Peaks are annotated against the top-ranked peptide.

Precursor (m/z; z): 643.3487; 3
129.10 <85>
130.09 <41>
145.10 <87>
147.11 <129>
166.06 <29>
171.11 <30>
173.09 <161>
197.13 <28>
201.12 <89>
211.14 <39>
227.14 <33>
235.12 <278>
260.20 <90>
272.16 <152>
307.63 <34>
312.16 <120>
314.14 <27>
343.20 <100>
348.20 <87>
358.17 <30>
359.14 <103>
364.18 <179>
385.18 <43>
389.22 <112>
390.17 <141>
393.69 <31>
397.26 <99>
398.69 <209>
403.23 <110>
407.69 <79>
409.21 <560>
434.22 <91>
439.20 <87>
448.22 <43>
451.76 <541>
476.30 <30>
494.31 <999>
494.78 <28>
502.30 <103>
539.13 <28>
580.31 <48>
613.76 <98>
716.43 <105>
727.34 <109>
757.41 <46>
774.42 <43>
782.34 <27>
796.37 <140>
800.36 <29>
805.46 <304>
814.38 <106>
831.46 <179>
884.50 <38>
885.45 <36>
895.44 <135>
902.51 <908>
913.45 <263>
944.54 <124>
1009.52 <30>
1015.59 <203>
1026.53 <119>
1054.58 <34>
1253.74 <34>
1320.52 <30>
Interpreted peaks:
147.11,y1 +K
260.20,y2 +L
397.26,y3 +H
494.31,y4 +P
805.46,y7 +PVD
403.23,y7 2+
902.51,y8 +P
451.76,y8 2+
211.14,b2 +LP
580.31,b6
727.34,b7 +M(ox)
814.38,b8 +S
913.45,b9 +V
1026.53,b10 +I
129.10,y1-H2O
130.09,y1-NH3
476.30,y4-H2O
884.50,y8-H2O
796.37,b8-H2O
895.44,b9-H2O
885.45,a9
197.13,internal PV
235.12,internal PH
312.16,internal PVD
348.20,internal PHL
359.14,internal PNM(ox)
409.21,internal PPVD
Suggested sequence: LPASPNM(ox)SVIPPVDPHLK [0.98]
Modified residues: oxidation on M7
Calculated mass: 1927.0237 Da
Mass error: +0.3 ppm
Bonds covered: 11 of 17
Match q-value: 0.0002
Protein: Cytochrome-c peroxidase (THSYN_17515, A0A2K8UAI7)
Organism: Candidatus Thiodictyon
Observed mass: 1927.024 Da
Order taken from the database: L1-P2, A3-N6, P12-D14

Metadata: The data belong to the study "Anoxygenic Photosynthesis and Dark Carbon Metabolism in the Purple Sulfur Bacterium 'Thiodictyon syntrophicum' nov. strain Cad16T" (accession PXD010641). Taxon: Candidatus Thiodictyon syntrophicum str. Cad16. The sample: strain: Cad16T; genome: GCA_002813775.1; material: cells from in situ dialysis bag culture; medium: autotrophic Pfennig's medium II; setting: Lake Cadagno chemocline, in situ. Protein cleavage by trypsin. Fragmentation: HCD; instrument: Q Exactive.